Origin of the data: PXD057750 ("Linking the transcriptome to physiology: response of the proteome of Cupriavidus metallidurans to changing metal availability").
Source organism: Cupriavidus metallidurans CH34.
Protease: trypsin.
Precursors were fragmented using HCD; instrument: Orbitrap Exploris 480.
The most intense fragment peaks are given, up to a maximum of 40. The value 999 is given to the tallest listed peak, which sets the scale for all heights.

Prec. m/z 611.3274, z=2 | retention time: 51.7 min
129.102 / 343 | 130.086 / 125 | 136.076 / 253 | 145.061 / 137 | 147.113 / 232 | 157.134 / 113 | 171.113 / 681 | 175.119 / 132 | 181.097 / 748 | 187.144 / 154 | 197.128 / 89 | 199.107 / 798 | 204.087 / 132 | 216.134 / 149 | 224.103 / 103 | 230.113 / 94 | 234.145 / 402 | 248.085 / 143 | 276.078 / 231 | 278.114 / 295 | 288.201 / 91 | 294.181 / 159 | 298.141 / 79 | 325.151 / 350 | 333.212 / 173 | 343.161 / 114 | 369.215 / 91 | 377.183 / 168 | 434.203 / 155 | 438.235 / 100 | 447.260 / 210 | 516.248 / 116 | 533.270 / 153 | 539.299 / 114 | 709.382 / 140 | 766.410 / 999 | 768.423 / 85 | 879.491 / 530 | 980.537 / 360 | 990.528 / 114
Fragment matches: 147.113 y_1, 234.145 y_2, 333.212 y_3, 447.260 y_4, 709.382 y_6, 766.410 y_7, 879.491 y_8, 980.537 y_9, 539.299 y_10(2+), 145.061 b_2, 343.161 b_4, 129.102 y_1-18, 130.086 y_1-17, 216.134 y_2-18, 224.103 b_3-18, 325.151 b_4-18, 438.235 b_5-18, 171.113 IG internal, 181.097 PT-18 internal, 199.107 PT internal, 278.114 YN internal, 369.215 PTIG internal, 377.183 VYN internal, 434.203 GVYN internal, 136.076 Y immonium
Peptide candidates:
1) GSPTIGVYNVSK (prob. 0.99)
Mods: none; Mass error: +0.1 ppm; Explained intensity: 80%; Bonds covered: 9 of 11; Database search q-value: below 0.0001